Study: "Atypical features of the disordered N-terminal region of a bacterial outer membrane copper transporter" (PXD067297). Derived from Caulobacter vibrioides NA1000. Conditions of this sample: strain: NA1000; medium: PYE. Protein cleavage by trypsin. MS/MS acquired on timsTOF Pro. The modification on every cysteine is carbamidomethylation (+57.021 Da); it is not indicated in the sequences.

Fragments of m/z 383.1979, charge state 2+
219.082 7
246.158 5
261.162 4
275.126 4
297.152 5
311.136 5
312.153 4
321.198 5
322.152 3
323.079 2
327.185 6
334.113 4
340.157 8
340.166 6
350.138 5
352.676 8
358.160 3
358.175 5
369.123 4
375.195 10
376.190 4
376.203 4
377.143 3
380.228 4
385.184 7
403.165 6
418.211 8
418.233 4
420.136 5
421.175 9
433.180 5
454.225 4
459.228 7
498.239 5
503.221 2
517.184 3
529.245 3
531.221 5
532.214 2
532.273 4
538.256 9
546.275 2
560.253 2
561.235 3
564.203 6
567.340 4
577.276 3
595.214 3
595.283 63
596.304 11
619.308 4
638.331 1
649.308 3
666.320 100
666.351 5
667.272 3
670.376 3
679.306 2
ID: VAGYEAR (99%)
Modifications: none
Precursor error: -0.6 ppm
Explained intensity: 48%
Bond coverage: 5 of 6
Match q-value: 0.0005
Source protein: Exported protein (CCNA_01521, A0A0H3C6U0)
Position in protein: 227-233
Protein's organism: Caulobacter vibrioides
Neutral mass: 764.381 Da
Residues the ladder does not order: A6-R7
Assignments:
| m/z | ion |
|---|---|
| 246.158 | y2 |
| 375.195 | y3 |
| 538.256 | y4 |
| 595.283 | y5 |
| 666.320 | y6 |
| 358.175 | y3-17 |
| 577.276 | y5-18 |
| 421.175 | int AGYE |